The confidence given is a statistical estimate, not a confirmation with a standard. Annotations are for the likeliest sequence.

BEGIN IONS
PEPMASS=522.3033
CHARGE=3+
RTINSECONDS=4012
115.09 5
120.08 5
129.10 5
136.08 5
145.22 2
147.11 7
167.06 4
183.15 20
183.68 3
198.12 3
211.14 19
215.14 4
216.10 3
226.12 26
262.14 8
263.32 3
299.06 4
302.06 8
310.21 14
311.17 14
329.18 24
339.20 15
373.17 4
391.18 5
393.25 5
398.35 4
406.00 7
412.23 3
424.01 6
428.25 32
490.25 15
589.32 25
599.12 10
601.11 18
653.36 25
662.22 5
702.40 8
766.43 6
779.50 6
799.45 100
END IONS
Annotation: y1 +K 147.11, y2 +D 262.14, y3 +E 391.18, y4 +V 490.25, y5 +V 589.32, y6 +L 702.40, y7 +P 799.45, b3 +ISQ 329.18, b4 +V 428.25, b6 +PQ 653.36, y1-H2O 129.10, y3-H2O 373.17, b3-H2O 311.17, int. IP-CO 183.15, int. PQ-CO 198.12, int. IP 211.14, int. SQ 216.10, int. PQ 226.12, int. PLV 310.21, int. PQI 339.20
Match: ISQVPQIPLVVEDK
Certainty: confident, 99%
PTMs: none
Formula: C71H121N17O22
Precursor mass error: +0.6 ppm
Organism: Paramecium tetraurelia
Order not fixed by the main ion series: I1-Q3, P5-Q6

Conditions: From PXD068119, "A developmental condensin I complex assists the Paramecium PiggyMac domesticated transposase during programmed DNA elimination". Material from Paramecium tetraurelia was analysed. Protein digestion was performed with trypsin. Mass spectrometer used: timsTOF Pro 2.